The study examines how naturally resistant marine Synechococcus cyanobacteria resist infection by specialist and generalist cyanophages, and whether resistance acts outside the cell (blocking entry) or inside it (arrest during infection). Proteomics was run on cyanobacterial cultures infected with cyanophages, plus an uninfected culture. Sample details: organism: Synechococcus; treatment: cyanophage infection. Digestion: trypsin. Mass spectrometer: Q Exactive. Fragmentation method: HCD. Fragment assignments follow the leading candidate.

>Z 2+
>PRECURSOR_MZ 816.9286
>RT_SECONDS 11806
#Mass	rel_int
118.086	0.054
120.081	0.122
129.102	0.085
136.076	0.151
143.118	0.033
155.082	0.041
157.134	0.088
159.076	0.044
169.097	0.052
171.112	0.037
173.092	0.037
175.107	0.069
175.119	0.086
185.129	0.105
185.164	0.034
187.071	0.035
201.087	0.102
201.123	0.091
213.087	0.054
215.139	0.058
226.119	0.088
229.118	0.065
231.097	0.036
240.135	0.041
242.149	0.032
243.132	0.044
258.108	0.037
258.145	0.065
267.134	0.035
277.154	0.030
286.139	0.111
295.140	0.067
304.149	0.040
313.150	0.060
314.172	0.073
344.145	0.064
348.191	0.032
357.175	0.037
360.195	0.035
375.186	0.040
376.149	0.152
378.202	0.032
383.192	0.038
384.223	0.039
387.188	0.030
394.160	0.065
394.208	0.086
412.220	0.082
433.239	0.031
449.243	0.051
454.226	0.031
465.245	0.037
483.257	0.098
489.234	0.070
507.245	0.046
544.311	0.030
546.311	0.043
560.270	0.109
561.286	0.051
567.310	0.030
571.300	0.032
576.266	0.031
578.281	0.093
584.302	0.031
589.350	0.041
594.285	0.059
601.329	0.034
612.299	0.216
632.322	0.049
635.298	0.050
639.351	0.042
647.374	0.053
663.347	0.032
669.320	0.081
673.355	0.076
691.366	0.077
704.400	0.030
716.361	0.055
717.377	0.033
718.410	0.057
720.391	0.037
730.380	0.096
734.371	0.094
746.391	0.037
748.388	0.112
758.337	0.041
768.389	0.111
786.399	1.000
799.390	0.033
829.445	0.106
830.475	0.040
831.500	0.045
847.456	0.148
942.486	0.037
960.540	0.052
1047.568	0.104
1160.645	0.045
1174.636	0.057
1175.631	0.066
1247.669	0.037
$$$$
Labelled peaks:
y1 +V 118.086
y2 +G 175.107
y3 +E 304.149
y4 +A 375.186
y6 +SV 561.286
y7 +A 632.322
y9 +PG 786.399
y11 +GV 942.486
b2 +ET 231.097
b3 +Y 394.160
b4 +L 507.245
b5 +A 578.281
b6 +L 691.366
b7 +G 748.388
b8 +V 847.456
y3-H2O 286.139
y4-H2O 357.175
y9-H2O 768.389
b2-H2O 213.087
b3-H2O 376.149
b4-H2O 489.234
b5-H2O 560.270
b6-H2O 673.355
b7-H2O 730.380
b8-H2O 829.445
a7 720.391
int(LG-CO) 143.118
int(PG) 155.082
int(LA-CO) 157.134
int(AS) 159.076
int(LG) 171.112
int(AE-CO) 173.092
int(LA) 185.129
int(EG) 187.071
int(AE) 201.087
int(PGA) 226.119
int(ASV-H2O) 240.135
int(ALG) 242.149
int(AEG) 258.108
int(ASV) 258.145
int(YL) 277.154
int(PGAS) 313.150
int(YLA) 348.191
int(TYL-H2O) 360.195
int(TYL) 378.202
int(SVAE) 387.188
int(PGASV) 412.220
int(TYLA) 449.243
int(PGASVA) 483.257
immonium Y 136.076
Rank 1: ETYLALGVPGASVAEGV
Conf.: 0.99
Modified residues: none
Elemental formula: C73H117N17O25
Monoisotopic mass: 1631.8407 Da
Neutral mass: 1631.843 Da
Peptide ends: one end was not made by the enzyme